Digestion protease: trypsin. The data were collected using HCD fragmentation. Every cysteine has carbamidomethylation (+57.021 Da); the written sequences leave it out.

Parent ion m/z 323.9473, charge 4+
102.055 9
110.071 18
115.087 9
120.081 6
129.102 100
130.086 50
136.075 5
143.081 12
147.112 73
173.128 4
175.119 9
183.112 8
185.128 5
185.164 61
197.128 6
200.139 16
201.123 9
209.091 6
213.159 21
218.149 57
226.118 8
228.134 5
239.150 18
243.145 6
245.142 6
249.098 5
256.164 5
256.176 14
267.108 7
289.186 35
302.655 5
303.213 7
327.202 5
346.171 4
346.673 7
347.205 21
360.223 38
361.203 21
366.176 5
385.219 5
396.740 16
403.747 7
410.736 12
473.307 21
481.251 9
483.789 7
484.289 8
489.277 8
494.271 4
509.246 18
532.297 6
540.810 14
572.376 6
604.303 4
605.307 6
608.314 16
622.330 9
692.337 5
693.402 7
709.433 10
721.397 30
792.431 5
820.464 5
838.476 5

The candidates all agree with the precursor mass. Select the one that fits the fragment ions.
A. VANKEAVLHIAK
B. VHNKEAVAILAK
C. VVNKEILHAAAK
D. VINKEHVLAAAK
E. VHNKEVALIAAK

Final answer: D, VINKEHVLAAAK.

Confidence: 99%
Fragment ions: {"102.06": "immonium E", "110.07": "immonium H", "115.09": "int AA-CO", "129.10": "y1-H2O", "130.09": "y1-NH3", "143.08": "int AA", "147.11": "y1", "185.13": "int LA", "185.16": "a2", "200.14": "y2-H2O", "201.12": "y2-NH3", "213.16": "b2", "218.15": "y2", "228.13": "int IN", "243.15": "int NK", "249.10": "int EH-H2O", "256.16": "int LAA", "267.11": "int EH", "289.19": "y3", "327.20": "b3", "360.22": "y4", "361.20": "b6++", "366.18": "int EHV", "410.74": "b7++", "473.31": "y5", "483.79": "y9++", "484.29": "y9++ isotope", "494.27": "int KEHV", "509.25": "int NKEH", "532.30": "y10-NH3++", "540.81": "y10++", "572.38": "y6", "693.40": "a6", "709.43": "y7", "721.40": "b6", "820.46": "b7", "838.48": "y8"}